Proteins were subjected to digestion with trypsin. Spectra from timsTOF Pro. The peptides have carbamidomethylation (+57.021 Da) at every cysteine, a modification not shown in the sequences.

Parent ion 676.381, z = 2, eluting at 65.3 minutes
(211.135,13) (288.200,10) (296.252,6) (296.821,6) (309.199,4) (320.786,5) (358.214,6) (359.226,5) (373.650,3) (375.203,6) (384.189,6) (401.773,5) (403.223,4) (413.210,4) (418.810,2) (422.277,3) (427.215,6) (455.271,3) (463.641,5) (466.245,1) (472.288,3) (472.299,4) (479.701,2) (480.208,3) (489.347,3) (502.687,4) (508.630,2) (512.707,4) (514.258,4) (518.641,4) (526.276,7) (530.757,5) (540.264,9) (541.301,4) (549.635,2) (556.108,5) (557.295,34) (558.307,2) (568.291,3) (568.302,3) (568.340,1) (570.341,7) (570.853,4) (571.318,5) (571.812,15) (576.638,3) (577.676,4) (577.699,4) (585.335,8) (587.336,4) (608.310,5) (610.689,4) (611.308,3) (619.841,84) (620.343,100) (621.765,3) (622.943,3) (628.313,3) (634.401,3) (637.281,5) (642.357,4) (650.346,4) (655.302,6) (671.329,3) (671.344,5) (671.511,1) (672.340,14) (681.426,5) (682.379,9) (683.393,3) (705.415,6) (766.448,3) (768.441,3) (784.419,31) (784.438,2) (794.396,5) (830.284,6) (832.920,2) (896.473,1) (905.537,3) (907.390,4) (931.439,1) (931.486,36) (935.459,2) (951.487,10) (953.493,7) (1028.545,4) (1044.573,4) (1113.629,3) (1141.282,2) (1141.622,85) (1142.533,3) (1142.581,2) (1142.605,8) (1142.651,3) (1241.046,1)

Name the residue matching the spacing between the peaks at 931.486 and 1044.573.
The residue matching the gap of 113.087 is leucine or isoleucine (L/I), residue mass 113.084.

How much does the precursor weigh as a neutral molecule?
That works out to 1350.747 Da: (m/z − 1.00728) × 2.

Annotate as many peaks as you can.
{"y2+": 288.200, "y3+": 403.223, "y5+": 557.295, "y6+": 671.344, "y7+": 784.438, "y8+": 931.486, "y8++": 466.245, "y9+": 1044.573, "y10+": 1141.622, "y10++": 571.318, "y11++": 619.841, "b5+": 568.340, "b6+": 681.426, "y5-NH3+": 540.264, "internal PLFLN": 585.335, "y11++ iso1": 620.343}

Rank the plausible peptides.
LPPLFLNPGDLR (99%)

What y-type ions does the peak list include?
y2, y3, y5, y6, y7, y8, y9, y10 and y11.

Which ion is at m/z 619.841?
The peak at m/z 619.841 is assigned to y11++, which represents the last 11 residues (PPLFLNPGDLR), charge 2+.